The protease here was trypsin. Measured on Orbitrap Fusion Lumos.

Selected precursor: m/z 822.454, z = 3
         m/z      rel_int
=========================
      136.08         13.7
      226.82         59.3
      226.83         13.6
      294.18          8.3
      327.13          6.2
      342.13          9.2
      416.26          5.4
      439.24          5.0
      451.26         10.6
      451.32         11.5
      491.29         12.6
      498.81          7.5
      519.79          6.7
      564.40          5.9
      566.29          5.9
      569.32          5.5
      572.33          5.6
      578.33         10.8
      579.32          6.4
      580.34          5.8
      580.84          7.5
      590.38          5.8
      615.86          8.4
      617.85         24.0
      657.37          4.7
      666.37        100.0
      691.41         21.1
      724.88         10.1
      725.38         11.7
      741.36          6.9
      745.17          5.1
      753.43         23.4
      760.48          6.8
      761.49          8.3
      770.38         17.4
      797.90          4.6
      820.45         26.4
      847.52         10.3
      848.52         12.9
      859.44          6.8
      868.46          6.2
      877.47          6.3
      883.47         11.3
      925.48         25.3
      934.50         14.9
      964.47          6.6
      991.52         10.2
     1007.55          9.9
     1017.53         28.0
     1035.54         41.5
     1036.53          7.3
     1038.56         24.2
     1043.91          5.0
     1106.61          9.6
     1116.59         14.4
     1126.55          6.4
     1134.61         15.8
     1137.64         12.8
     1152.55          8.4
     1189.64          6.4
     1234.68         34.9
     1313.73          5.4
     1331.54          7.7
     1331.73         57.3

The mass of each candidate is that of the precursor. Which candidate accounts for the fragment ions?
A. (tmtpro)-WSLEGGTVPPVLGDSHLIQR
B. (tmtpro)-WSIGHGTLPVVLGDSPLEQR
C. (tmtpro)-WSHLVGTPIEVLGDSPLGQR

Chosen: A ((tmtpro)-WSLEGGTVPPVLGDSHLIQR). A count of matched b and y ions gives 20 for A, 3 for B and 3 for C.

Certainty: 99%
Explained peaks: internal VPP at 294.18; y3 at 416.26; internal SHLI at 451.26; b1 at 491.29; y9^2 at 519.79; y10^2 at 569.32; b2 at 578.33; internal PPVLGD at 579.32; y11^2 at 617.85; y12-H2O^2 at 657.37; y12^2 at 666.37; b3 at 691.41; y6 at 753.43; b4 at 820.45; y7 at 868.46; b5 at 877.47; y8 at 925.48; b6 at 934.50; a7 at 1007.55; b7-H2O at 1017.53; b7 at 1035.54; y9 at 1038.56; a8 at 1106.61; b8-H2O at 1116.59; b8 at 1134.61; y10 at 1137.64; y11 at 1234.68; y12-H2O at 1313.73; y12 at 1331.73